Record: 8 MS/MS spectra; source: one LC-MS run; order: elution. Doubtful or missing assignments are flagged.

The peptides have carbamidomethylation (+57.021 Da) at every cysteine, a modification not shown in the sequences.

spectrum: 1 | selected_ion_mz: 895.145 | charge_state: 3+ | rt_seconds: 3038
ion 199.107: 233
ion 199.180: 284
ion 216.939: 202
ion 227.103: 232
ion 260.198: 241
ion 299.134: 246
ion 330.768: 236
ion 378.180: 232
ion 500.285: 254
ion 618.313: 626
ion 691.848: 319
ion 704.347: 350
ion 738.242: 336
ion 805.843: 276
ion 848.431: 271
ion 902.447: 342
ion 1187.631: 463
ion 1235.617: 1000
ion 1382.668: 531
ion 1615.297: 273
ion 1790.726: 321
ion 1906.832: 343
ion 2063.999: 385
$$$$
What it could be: {"GNYALGIKEQLIFPEIEYDKVDK isolated at M+1": 0.60}
Fragment ions:
m/z 1235.62: y10
m/z 618.31: y10²⁺
m/z 1382.67: y11
m/z 691.85: y11²⁺
m/z 1187.63: b11

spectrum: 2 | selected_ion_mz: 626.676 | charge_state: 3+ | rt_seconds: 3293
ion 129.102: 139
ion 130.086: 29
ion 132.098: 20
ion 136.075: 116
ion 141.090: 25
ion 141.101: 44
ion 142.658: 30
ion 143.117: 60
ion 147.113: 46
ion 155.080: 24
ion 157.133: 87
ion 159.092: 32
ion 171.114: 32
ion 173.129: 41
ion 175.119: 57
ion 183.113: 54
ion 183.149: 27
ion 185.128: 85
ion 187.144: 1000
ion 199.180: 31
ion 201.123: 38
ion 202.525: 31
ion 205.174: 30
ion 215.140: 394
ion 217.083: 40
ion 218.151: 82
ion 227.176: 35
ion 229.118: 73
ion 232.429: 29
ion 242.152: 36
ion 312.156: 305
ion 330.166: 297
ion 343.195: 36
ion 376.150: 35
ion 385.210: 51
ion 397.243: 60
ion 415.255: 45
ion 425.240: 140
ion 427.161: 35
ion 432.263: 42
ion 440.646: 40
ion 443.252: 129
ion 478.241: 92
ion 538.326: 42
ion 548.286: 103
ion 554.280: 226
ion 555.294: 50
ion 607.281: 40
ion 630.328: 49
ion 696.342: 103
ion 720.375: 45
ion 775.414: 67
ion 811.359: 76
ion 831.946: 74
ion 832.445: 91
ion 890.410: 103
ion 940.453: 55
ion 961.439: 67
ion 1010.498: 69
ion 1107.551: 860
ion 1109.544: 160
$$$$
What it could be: {"TLLDTLIPAKDAFMEAK isolated at M+1": 0.98}
Modifications: none
Molecular formula: C85H141N19O26S
Fragment ions:
m/z 147.11: y1
m/z 218.15: y2
m/z 478.24: y4
m/z 696.34: y6
m/z 811.36: y7
m/z 1010.50: y9
m/z 1107.55: y10
m/z 554.28: y10²⁺
m/z 831.95: y15²⁺
m/z 215.14: b2
m/z 443.25: b4
m/z 129.10: y1-H2O
m/z 130.09: y1-NH3
m/z 201.12: y2-NH3
m/z 330.17: y3-NH3
m/z 425.24: b4-H2O
m/z 187.14: a2
m/z 415.26: a4
m/z 199.18: int. LL-CO
m/z 217.08: int. DT
m/z 227.18: int. LL
m/z 229.12: int. LD
m/z 630.33: int. PAKDAF
m/z 832.45: y15²⁺ M+1

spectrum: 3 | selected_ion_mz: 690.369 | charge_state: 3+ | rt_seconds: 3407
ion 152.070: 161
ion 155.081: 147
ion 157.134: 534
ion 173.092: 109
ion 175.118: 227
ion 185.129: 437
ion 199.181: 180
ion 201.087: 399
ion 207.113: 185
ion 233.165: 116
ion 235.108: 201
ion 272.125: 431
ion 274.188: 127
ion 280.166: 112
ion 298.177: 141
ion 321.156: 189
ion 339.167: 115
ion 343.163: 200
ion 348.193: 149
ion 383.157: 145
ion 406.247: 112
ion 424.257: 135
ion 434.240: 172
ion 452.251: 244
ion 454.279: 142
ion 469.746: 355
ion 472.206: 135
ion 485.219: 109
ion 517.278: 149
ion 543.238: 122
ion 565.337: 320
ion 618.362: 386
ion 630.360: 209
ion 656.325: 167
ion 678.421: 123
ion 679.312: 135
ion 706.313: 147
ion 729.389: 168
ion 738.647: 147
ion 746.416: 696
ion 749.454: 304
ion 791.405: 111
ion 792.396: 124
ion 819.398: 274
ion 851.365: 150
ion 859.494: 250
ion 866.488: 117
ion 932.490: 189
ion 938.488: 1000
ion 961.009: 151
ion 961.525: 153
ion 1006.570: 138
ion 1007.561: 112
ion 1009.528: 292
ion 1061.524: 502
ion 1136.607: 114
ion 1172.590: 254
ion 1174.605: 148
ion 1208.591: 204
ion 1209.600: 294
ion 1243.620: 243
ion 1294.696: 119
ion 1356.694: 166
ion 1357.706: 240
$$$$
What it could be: {"FASDREILEFIQSDLKR isolated at M+2": 0.98}
Modifications: none
Molecular formula: C92H147N25O29
Fragment ions:
m/z 175.12: y1
m/z 618.36: y5
m/z 746.42: y6
m/z 859.49: y7
m/z 1006.57: y8
m/z 706.31: b6
m/z 819.40: b7
m/z 932.49: b8
m/z 1061.52: b9
m/z 1208.59: b10
m/z 729.39: y6-NH3
m/z 938.49: b16-NH3²⁺
m/z 791.41: a7
m/z 1209.60: b10 M+1

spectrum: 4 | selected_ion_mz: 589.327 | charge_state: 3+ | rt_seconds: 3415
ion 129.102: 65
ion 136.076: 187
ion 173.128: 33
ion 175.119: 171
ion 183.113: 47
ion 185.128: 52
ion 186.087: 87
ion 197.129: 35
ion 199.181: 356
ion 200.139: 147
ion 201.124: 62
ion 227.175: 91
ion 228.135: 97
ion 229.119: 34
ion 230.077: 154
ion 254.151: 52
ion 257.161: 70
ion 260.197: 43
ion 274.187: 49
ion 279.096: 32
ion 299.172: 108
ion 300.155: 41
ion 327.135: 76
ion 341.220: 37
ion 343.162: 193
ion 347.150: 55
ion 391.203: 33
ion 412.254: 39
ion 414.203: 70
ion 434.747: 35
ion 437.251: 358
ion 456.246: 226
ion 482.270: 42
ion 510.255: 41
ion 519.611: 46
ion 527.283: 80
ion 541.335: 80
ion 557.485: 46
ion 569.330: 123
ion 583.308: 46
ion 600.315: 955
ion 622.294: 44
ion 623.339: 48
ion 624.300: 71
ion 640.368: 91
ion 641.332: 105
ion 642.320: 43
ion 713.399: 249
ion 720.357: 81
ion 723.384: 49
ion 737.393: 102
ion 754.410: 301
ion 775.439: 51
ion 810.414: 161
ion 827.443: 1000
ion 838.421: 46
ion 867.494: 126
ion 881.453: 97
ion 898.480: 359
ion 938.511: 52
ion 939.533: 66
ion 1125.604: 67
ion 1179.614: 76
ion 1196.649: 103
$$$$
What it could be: {"LINDIANLANIYYVR isolated at M+1": 0.99}
Modifications: none
Molecular formula: C81H129N21O23
Fragment ions:
m/z 175.12: y1
m/z 274.19: y2
m/z 437.25: y3
m/z 600.32: y4
m/z 713.40: y5
m/z 827.44: y6
m/z 898.48: y7
m/z 1125.60: y9
m/z 1196.65: y10
m/z 227.18: b2
m/z 341.22: b3
m/z 456.25: b4
m/z 569.33: b5
m/z 640.37: b6
m/z 754.41: b7
m/z 867.49: b8
m/z 257.16: y2-NH3
m/z 810.41: y6-NH3
m/z 881.45: y7-NH3
m/z 1179.61: y10-NH3
m/z 623.34: b6-NH3
m/z 199.18: a2
m/z 541.34: a5
m/z 185.13: int. IA
m/z 186.09: int. AN
m/z 200.14: int. IN-CO
m/z 201.12: int. DI-CO
m/z 228.14: int. IN
m/z 229.12: int. DI
m/z 230.08: int. ND
m/z 299.17: int. IAN
m/z 300.16: int. DIA
m/z 327.14: int. YY
m/z 343.16: int. IND
m/z 412.25: int. IANL
m/z 136.08: imm. Y

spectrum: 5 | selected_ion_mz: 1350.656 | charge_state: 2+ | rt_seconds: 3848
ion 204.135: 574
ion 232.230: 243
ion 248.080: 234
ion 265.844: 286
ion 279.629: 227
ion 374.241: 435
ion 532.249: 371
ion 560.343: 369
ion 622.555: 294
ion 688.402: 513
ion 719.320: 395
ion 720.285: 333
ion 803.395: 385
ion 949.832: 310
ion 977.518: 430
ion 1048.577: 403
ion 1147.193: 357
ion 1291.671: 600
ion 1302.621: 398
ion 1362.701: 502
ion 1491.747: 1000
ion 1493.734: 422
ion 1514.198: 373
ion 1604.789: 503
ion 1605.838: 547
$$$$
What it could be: {"TGMSIDDFDLIEANEAFAAQSVAVGK isolated at M+1": 0.90}
Modifications: none
Molecular formula: C117H183N29O42S
Fragment ions:
m/z 204.14: y2
m/z 374.24: y4
m/z 560.34: y6
m/z 688.40: y7
m/z 1048.58: y11
m/z 1291.67: y13
m/z 1362.70: y14
m/z 1491.75: y15
m/z 720.29: b7

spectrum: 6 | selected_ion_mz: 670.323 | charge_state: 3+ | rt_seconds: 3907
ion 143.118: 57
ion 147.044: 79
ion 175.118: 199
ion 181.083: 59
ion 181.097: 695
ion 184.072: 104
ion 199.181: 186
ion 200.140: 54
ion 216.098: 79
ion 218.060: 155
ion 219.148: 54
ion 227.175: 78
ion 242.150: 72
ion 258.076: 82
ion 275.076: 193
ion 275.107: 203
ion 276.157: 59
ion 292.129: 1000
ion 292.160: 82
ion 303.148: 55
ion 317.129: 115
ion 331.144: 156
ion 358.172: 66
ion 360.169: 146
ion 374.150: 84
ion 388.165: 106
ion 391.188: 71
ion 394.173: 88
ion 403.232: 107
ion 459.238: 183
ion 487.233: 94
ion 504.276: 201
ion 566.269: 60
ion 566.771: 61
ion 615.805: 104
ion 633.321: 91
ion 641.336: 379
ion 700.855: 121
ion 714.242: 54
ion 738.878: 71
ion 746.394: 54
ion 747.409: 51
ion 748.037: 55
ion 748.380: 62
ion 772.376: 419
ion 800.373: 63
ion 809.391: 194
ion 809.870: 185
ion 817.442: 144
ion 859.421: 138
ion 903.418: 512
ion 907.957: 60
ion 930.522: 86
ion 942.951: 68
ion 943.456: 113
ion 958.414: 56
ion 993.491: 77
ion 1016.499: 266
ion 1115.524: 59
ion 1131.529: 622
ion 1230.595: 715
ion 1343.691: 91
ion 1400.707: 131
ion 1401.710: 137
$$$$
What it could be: {"YQVGCGIVDIMMHTLDR isolated at M+1": 0.99}
Modifications: only the fixed ones
Molecular formula: C85H138N24O26S3
Fragment ions:
m/z 175.12: y1
m/z 403.23: y3
m/z 504.28: y4
m/z 641.34: y5
m/z 772.38: y6
m/z 903.42: y7
m/z 1016.50: y8
m/z 1131.53: y9
m/z 566.27: y9²⁺
m/z 1230.60: y10
m/z 615.81: y10²⁺
m/z 1343.69: y11
m/z 1400.71: y12
m/z 700.86: y12²⁺
m/z 809.39: y14²⁺
m/z 292.13: b2
m/z 800.37: y14-H2O²⁺
m/z 275.11: b2-NH3
m/z 859.42: b8-H2O
m/z 218.06: int. GC
m/z 317.13: int. VGC
m/z 331.14: int. CGI
m/z 374.15: int. VGCG
m/z 388.17: int. GCGI
m/z 566.77: y9²⁺ M+1
m/z 1401.71: y12 M+1

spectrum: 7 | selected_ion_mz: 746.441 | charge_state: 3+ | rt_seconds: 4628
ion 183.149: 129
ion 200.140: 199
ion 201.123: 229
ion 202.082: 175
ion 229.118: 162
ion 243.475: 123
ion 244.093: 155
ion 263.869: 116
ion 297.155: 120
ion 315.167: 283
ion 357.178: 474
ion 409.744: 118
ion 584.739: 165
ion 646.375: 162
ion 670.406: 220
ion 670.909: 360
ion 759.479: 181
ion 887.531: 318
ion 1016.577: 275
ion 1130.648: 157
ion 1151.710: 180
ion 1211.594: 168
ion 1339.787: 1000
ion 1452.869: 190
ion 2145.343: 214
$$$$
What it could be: {"ISNIQDILPILEQIVQSGKK isolated at M+1": 0.90}
Modifications: none
Molecular formula: C100H174N26O31
Fragment ions:
m/z 759.48: y7
m/z 887.53: y8
m/z 1016.58: y9
m/z 1339.79: y12
m/z 670.41: y12²⁺
m/z 1452.87: y13
m/z 201.12: b2
m/z 315.17: b3
m/z 297.16: b3-H2O
m/z 202.08: int. SN
m/z 229.12: int. DI
m/z 244.09: int. QD
m/z 357.18: int. IQD
m/z 670.91: y12²⁺ M+1

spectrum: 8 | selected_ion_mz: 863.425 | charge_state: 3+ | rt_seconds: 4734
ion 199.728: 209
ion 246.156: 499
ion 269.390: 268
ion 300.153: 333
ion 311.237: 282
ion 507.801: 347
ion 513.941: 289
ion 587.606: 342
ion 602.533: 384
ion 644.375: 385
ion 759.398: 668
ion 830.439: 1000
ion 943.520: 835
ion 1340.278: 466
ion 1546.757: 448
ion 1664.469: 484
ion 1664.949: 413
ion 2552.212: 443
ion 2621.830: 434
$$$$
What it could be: {"LADGEDVQNELIESMLADVALDAR isolated at M+1": 0.80, "LADGEDVQN(deam)ELIESMLADVALDAR": 0.05}
The extra dalton could be deamidation or an isotope peak.
Fragment ions (best match):
m/z 246.16: y2
m/z 644.38: y6
m/z 759.40: y7
m/z 830.44: y8
m/z 943.52: y9
m/z 300.15: b3

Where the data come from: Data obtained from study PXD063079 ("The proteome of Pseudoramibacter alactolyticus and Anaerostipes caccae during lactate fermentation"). The study covers Anaerostipes caccae and Pseudoramibacter alactolyticus. Experimental condition: material: cells; time: mid-exponential phase. The proteins had been digested by trypsin. The peptide ions were fragmented by HCD; the mass spectrometer was Q Exactive.